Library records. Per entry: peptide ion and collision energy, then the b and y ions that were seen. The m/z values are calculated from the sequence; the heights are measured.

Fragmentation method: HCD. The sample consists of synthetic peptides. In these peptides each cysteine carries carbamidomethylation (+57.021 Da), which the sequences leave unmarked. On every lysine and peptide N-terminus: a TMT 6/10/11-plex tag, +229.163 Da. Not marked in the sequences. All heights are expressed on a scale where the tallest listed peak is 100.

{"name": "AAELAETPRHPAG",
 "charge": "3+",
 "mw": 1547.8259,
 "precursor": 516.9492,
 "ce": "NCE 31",
 "productMz": [653.359,244.129,634.342,584.830,501.287,614.371,685.408,814.451,317.675,735.390,864.432,915.498,368.198,935.469,372.244,468.238,737.404,301.207,381.188,524.780,537.289],
 "ab": [100,62,50,41,36,35,21,18,14,11,10,7,6,5,4,4,3,2,2,2,2],
 "assignment": ["b10(2+)","y3","y6","b9(2+)","b3","b4","b5","b6","y6(2+)","y7","y8","b7","y7(2+)","y9","b2","y9(2+)","b12(2+)","b1","y4","y10(2+)","y5"]}

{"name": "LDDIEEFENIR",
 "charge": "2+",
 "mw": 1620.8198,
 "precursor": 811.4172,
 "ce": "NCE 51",
 "productMz": [573.308,175.119,458.281,815.435,686.392,343.254,288.203,402.246,944.477,531.289,678.357],
 "ab": [100,43,26,16,15,13,7,7,4,2,2],
 "assignment": ["b3","y1","b2","b5","b4","b1","y2","y3","b6","y4","y5"]}

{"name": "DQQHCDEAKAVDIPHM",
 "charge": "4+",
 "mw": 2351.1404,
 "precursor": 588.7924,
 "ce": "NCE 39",
 "productMz": [601.314,345.197,619.305,287.117,524.261,473.256,507.219,547.940,384.170,369.690,571.740,449.706,738.373,607.259,580.963,928.454,150.058,1013.431,785.888,821.406],
 "ab": [100,81,79,66,66,51,44,43,36,35,31,19,19,13,9,9,7,3,2,2],
 "assignment": ["b3","b1","b12(3+)","y2","b9(3+)","b2","b6(2+)","b10(3+)","y3","b4(2+)","b7(2+)","b5(2+)","b4","b8(2+)","b11(3+)","b12(2+)","y1","b6","b9(2+)","b10(2+)"]}

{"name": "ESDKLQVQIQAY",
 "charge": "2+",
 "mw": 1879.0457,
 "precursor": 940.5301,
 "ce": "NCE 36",
 "productMz": [693.903,580.340,629.874,561.272,750.445,814.475,1159.672,1386.799,1031.614,1258.741,918.530,182.081,359.213,849.993,253.118,1319.788,1499.883,381.177,446.245],
 "ab": [100,61,41,19,19,17,16,9,8,8,7,6,5,3,2,2,2,1,1],
 "assignment": ["b8(2+)","b6(2+)","b7(2+)","b3","b9(2+)","b10(2+)","b6","b8","b5","b7","b4","y1","b1","b11(2+)","y2","y9","b9","y3","b2"]}

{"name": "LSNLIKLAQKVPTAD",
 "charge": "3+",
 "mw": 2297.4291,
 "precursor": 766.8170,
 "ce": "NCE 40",
 "productMz": [564.381,656.442,657.413,403.182,544.329,343.254,770.497,720.471,620.923,430.286,1058.604,899.100,859.509,1127.755,306.130,1171.688,502.251,764.977,987.567,1240.839,978.598,1439.935,948.634,1311.876,205.082,1528.946,134.045],
 "ab": [100,83,83,76,73,69,68,59,56,31,23,17,15,15,14,13,10,10,10,10,8,8,7,7,4,4,1],
 "assignment": ["b6(2+)","b8(2+)","b4","y4","b3","b1","b5","b9(2+)","b7(2+)","b2","y8","b10(2+)","y6","b6","y3","y9","y5","y10(2+)","y7","b7","y14(2+)","b9","b11(2+)","b8","y2","y10","y1"]}

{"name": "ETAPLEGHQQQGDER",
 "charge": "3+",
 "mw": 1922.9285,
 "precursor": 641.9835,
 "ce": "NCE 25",
 "productMz": [304.162,810.894,596.812,527.737,860.386,732.327,532.782,870.477,531.298,927.498,660.841,499.226,175.119,604.269,724.870,741.434,476.210,875.416,592.258,1054.466,359.213,697.326,1064.557,430.696,460.260,753.381,997.445,1183.509,783.369],
 "ab": [100,93,26,25,21,18,17,17,16,16,14,12,10,9,9,9,6,6,5,4,3,3,3,2,2,2,2,2,1],
 "assignment": ["y2","b13(2+)","b9(2+)","y9(2+)","y7","y6","b8(2+)","b6","b3","b7","b10(2+)","y8(2+)","y1","y5","b11(2+)","b5","y4","b14(2+)","y10(2+)","y9","b1","y12(2+)","b8","y7(2+)","b2","b12(2+)","y8","y10","y14(2+)"]}

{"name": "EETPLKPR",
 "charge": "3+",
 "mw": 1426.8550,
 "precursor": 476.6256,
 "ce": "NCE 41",
 "productMz": [488.255,589.303,578.853,359.213,839.566,175.119,272.172,420.287,470.811,535.332,799.440,627.379,940.614],
 "ab": [100,100,54,50,50,36,35,32,27,24,22,16,14],
 "assignment": ["b2","b3","b6(2+)","b1","y5","y1","y2","y5(2+)","y6(2+)","y7(2+)","b5","b7(2+)","y6"]}

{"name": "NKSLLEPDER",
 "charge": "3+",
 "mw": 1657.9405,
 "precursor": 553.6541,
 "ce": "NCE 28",
 "productMz": [304.162,678.400,572.361,175.119,507.839,516.241,451.297,742.922,351.239,394.755],
 "ab": [100,59,24,9,6,6,5,3,2,2],
 "assignment": ["y2","b8(2+)","b6(2+)","y1","b5(2+)","y4","b4(2+)","b9(2+)","b2(2+)","b3(2+)"]}